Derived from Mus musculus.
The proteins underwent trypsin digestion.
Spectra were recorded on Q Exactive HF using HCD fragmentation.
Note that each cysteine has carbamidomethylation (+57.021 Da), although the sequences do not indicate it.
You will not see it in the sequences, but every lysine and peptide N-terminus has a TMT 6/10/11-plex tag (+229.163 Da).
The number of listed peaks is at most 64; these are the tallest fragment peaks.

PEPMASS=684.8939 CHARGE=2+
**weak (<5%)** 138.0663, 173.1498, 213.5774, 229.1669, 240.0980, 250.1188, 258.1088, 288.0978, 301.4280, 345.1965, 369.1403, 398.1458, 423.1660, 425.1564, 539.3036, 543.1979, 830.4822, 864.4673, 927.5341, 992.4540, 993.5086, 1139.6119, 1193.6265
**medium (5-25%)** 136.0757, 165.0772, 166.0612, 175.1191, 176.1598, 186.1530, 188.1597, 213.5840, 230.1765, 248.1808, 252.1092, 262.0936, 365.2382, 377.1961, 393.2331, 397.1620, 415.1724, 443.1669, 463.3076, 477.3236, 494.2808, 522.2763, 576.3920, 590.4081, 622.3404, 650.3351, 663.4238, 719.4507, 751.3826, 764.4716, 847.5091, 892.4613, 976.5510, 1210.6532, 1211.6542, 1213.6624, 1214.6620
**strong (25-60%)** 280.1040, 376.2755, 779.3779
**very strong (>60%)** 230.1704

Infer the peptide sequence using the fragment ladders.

The 2+ precursor at m/z 684.8939 corresponds to a neutral mass of 1367.773 Da.

From a start of water plus a proton (19.018), the y ions read from the C-terminal end:
y1 376.2755: +357.2577 = K(+229.16)
y2 477.3236: +101.0481 = T
y3 590.4081: +113.0845 = L/I
y4 719.4507: +129.0426 = E
y5 847.5091: +128.0584 = Q
y6 976.5510: +129.0419 = E
From the last y ion to the intact peptide (MH+): 392.23 = Y with the terminal +229.16

Start at 1.007 (a proton) and follow the b series from the N-terminus:
b1 393.2331: +392.2258 = Y with the terminal +229.16
b2 522.2763: +129.0432 = E
b3 650.3351: +128.0588 = Q
b4 779.3779: +129.0428 = E
b5 892.4613: +113.0834 = L/I
b6 993.5086: +101.0473 = T
Final b -> MH+ less water: 357.26 = K(+229.16)

The match is YEQEITK (calculated mass 1367.770 Da). The mass differences alone cannot distinguish L from I.

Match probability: 99%
Labelled peaks: 376.2755 y1, 477.3236 y2, 590.4081 y3, 719.4507 y4, 847.5091 y5, 976.5510 y6, 393.2331 b1, 522.2763 b2, 650.3351 b3, 779.3779 b4, 892.4613 b5, 993.5086 b6, 830.4822 y5-17, 365.2382 a1, 494.2808 a2, 622.3404 a3, 751.3826 a4, 864.4673 a5, 136.0757 Y immonium, 230.1704 intact tag